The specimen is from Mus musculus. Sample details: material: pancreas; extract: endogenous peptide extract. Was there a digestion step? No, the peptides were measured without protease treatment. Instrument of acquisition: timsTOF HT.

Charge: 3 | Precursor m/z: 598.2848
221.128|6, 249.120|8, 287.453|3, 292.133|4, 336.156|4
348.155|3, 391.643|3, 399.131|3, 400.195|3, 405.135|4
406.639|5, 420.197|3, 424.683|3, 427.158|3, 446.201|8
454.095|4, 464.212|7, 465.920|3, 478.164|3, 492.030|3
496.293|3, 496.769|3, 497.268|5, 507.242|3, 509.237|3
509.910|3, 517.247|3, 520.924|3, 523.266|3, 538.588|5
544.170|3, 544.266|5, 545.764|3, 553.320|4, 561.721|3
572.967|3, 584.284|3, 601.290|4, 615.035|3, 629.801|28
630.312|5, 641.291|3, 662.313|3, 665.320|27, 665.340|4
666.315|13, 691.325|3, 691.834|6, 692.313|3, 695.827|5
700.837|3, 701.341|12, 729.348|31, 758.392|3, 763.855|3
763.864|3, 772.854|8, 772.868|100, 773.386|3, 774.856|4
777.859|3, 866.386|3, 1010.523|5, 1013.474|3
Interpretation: TFSGAAGGNGAGSTRYRY - very likely
Chemical formula: C76H113N25O26
Bond coverage: 7 of 17
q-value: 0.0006
Order taken from the database: T1-F2, G8-S13, T14-Y18
Marked peaks:
| m/z | ion |
|---|---|
| 221.128 | a2 |
| 249.120 | b2 |
| 336.156 | b3 |
| 446.201 | b5-H2O |
| 464.212 | b5 |
| 507.242 | y9-NH3++ |
| 517.247 | b6-H2O |
| 601.290 | y11++ |
| 629.801 | y12++ |
| 665.320 | y13++ |
| 691.834 | y14-H2O++ |
| 700.837 | y14++ |
| 729.348 | y15++ |
| 758.392 | y5 |
| 763.855 | y16-H2O++ |
| 772.868 | y16++ |
| 1013.474 | y9-NH3 |